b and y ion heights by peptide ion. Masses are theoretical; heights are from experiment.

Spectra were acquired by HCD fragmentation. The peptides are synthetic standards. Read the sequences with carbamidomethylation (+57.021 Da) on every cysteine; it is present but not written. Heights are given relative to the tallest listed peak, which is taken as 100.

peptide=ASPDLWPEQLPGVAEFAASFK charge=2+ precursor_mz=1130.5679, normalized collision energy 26
294.18	2	y2
371.16	6	b4
381.21	4	y3
452.25	3	y4
484.24	37	b5
523.29	3	y5
670.32	65	b6
767.37	3	b7
795.91	17	y15 2+
799.40	2	y7
870.44	8	y8
888.95	21	y16 2+
1024.47	4	b9
1026.53	3	y10
1051.53	13	y19 2+
1123.58	56	y11
1137.56	10	b10
1236.66	11	y12
1364.72	4	y13
1493.76	3	y14
1590.82	100	y15
1776.90	7	y16

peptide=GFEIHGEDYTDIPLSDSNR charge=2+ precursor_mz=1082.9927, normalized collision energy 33
175.12	6	y1
205.10	26	b2
289.16	2	y2
334.14	33	b3
376.19	33	y3
447.22	5	b4
491.22	5	y4
578.25	12	y5
584.28	34	b5
641.30	12	b6
691.34	4	y6
770.35	14	b7
788.39	100	y7
859.88	54	y15 2+
885.37	15	b8
901.47	56	y8
916.43	8	y16 2+
980.95	2	y17 2+
1016.50	9	y9
1048.44	8	b9
1117.55	17	y10
1149.48	1	b10
1264.51	20	b11
1280.61	22	y11
1377.60	14	b12
1395.64	12	y12
1524.68	6	y13
1581.70	25	y14
1718.76	5	y15

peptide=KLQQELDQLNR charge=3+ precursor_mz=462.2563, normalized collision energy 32
175.12	21	y1
242.19	15	b2
249.66	2	b4 2+
265.66	1	y4 2+
289.16	46	y2
314.18	5	b5 2+
323.17	5	y5 2+
370.24	22	b3
402.25	67	y3
428.23	1	b7 2+
498.30	20	b4
530.30	71	y4
627.35	63	b5
645.33	100	y5
740.43	12	b6
758.42	15	y6
855.46	12	b7
887.46	2	y7
983.52	3	b8

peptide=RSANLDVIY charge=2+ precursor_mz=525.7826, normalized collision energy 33
182.08	23	y1
271.66	1	b5 2+
295.17	14	y2
329.17	4	b6 2+
429.22	6	b4
542.30	4	b5
657.33	100	b6
756.40	72	b7
869.48	17	b8

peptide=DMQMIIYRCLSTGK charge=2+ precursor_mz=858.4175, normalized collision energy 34
147.11	70	y1
204.13	42	y2
247.07	28	b2
305.18	31	y3
375.13	100	b3
392.21	30	y4
506.17	50	b4
605.83	10	y10 2+
619.26	14	b5
665.33	12	y6
671.35	8	y11 2+
735.38	24	y12 2+
800.90	11	y13 2+
821.43	22	y7
984.49	46	y8
1097.58	52	y9
1210.66	37	y10
1341.70	25	y11

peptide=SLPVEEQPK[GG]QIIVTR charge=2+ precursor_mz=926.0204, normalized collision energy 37
175.12	12	y1
201.12	11	b2
276.17	8	y2
298.18	9	b3
375.24	14	y3
488.32	14	y4
534.83	15	y8 2+
601.40	9	y5
729.46	13	y6
971.60	7	y7
1068.65	100	y8
1196.71	26	y9
1325.75	20	y10
1454.80	20	y11
1553.86	6	y12
1650.92	8	y13

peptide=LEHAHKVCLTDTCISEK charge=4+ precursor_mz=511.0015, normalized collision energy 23
147.11	14	y1
182.10	2	y3 2+
238.64	10	y4 2+
243.13	5	b2
276.16	7	y2
318.65	20	y5 2+
363.19	97	y3
369.18	12	y6 2+
380.19	3	b3
397.21	6	b10 3+
408.23	2	b7 2+
435.55	23	b11 3+
451.23	3	b4
469.23	37	b12 3+
476.27	100	y4
488.25	4	b8 2+
522.58	2	b13 3+
544.79	6	b9 2+
560.27	2	b14 3+
588.29	4	b5
589.28	4	b15 3+
595.31	11	b10 2+
600.29	2	y15 3+
632.30	1	b16 3+
636.30	46	y5
643.30	3	y16 3+
652.82	66	b11 2+
703.35	63	b12 2+
737.35	12	y6
783.36	44	b13 2+
839.91	1	b14 2+
852.38	13	y7
953.42	2	y8

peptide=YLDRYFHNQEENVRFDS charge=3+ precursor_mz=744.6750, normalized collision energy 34
106.05	3	y1
221.08	3	y2
368.15	2	y3
392.18	3	b3
498.24	28	b7 2+
524.25	11	y4
548.28	82	b4
555.26	36	b8 2+
619.29	16	b9 2+
623.31	7	y5
683.81	10	b10 2+
687.81	17	y11 2+
711.35	48	b5
737.36	15	y6
748.33	5	b11 2+
805.36	8	b12 2+
842.87	4	y13 2+
854.89	2	b13 2+
858.41	100	b6
866.40	25	y7
978.44	5	y15 2+
995.44	36	y8
1123.50	19	y9
1237.54	34	y10
1374.60	4	y11

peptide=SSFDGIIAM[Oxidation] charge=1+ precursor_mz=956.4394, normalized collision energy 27
166.05	35	y1
175.07	2	b2
237.09	40	y2
350.17	65	y3
437.17	16	b4
463.26	6	y4
494.19	28	b5
607.27	100	b6
635.31	4	y6
720.36	37	b7
782.38	6	y7
791.39	16	b8

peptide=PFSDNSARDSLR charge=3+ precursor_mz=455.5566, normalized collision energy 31
175.12	13	y1
245.13	5	b2
375.24	10	y3
402.72	2	y7 2+
447.19	1	b4
459.74	28	y8 2+
490.26	3	y4
517.25	5	y9 2+
560.77	79	y10 2+
634.30	100	y11 2+

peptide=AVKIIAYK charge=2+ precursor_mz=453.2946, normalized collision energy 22
147.11	17	y1
171.11	27	b2
299.21	5	b3
310.18	7	y2
368.24	100	y6 2+
381.21	9	y3
412.29	9	b4
417.78	17	y7 2+
494.30	12	y4
525.38	3	b5
596.41	3	b6
607.38	22	y5
735.48	34	y6
759.48	5	b7

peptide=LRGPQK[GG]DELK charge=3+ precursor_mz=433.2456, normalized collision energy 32
147.11	72	y1
164.11	4	b3 2+
260.20	73	y2
270.19	33	b2
276.67	8	b5 2+
327.21	47	b3
389.24	22	y3
397.74	4	b6 2+
424.27	8	b4
486.26	12	y7 2+
504.27	100	y4
552.33	91	b5
746.40	39	y5
794.46	3	b6
874.46	6	y6
909.49	3	b7
1038.53	7	b8